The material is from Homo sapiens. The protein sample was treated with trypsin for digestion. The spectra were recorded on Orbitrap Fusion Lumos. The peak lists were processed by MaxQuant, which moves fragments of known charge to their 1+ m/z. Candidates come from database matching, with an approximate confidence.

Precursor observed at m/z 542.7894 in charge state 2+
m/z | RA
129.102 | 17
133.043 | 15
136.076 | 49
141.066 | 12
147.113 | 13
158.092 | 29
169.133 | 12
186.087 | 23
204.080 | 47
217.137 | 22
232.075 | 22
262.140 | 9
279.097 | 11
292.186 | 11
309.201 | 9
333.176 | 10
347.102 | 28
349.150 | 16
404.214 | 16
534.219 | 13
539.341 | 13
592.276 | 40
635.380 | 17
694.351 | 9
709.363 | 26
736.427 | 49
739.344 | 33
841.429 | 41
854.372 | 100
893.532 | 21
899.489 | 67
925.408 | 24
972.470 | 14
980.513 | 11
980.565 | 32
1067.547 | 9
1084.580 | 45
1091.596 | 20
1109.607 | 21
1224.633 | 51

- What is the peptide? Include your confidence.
  NAYTMVLHK(+8.01)
P(correct): 0.98

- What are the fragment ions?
  * 899.49 = y7
* 736.43 = y6
* 136.08 = immonium Y
* 158.09 = a2
* 186.09 = b2
* 635.38 = y5
* 349.15 = b3
* 292.19 = y2

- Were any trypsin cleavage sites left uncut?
  Zero missed sites.